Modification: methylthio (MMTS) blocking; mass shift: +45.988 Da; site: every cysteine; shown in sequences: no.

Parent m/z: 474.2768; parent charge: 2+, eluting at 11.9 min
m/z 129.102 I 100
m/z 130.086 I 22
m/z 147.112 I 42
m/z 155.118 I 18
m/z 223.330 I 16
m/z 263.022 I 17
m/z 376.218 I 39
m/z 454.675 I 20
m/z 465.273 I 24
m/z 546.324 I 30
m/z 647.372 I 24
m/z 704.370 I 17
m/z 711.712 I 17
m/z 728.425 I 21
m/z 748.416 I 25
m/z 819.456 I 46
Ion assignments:
147.112 → y1
376.218 → y4
546.324 → y6
647.372 → y7
748.416 → y8
819.456 → y9
129.102 → y1-H2O
130.086 → y1-NH3
465.273 → parent-H2O(2+)
Best match: KATTGISAAK, 0.99
Elemental formula: C40H74N12O14 | Theoretical neutral mass: 946.5447 Da | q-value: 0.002 | Protein's organism: Marchantia polymorpha | Order taken from the database: G5-I6, S7-A9

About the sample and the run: The origin of the sample is Marchantia polymorpha. Cleaved with trypsin. Peptides were fragmented with HCD and the spectra were recorded on Orbitrap Exploris 480.